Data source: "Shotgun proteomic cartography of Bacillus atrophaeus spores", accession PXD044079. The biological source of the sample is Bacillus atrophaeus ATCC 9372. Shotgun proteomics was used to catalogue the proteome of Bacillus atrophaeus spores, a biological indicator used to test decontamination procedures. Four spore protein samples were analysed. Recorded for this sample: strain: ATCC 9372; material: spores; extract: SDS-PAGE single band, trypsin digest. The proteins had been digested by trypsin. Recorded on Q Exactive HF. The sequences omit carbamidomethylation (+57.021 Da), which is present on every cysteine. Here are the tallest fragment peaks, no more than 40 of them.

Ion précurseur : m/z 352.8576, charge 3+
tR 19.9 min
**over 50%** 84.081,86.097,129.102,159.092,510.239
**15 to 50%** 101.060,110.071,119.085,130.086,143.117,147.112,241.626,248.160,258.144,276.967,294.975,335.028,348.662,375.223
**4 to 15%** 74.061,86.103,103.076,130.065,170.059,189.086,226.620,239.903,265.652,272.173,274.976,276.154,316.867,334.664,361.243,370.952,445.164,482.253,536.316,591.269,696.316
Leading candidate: SREHWLTK (confident)
PTMs: none; Formula: C47H73N15O13; Calculated monoisotopic mass: 1055.5512 Da; Mass error: -0.2 ppm; Intensity explained: 59%; Species: Bacillus atrophaeus; Precursor neutral mass: 1055.551 Da
Peak annotations:
* 159.09 = Imm-W
* 86.10 = Imm-L/I
* 84.08 = Imm-K-17
* 510.24 = b4
* 129.10 = y1-18
* 147.11 = y1
* 130.09 = y1-17
* 348.66 = b5^2
* 248.16 = y2
* 110.07 = Imm-H
* 361.24 = y3
* 74.06 = y1^2
* 265.65 = y4-17^2
* 696.32 = b5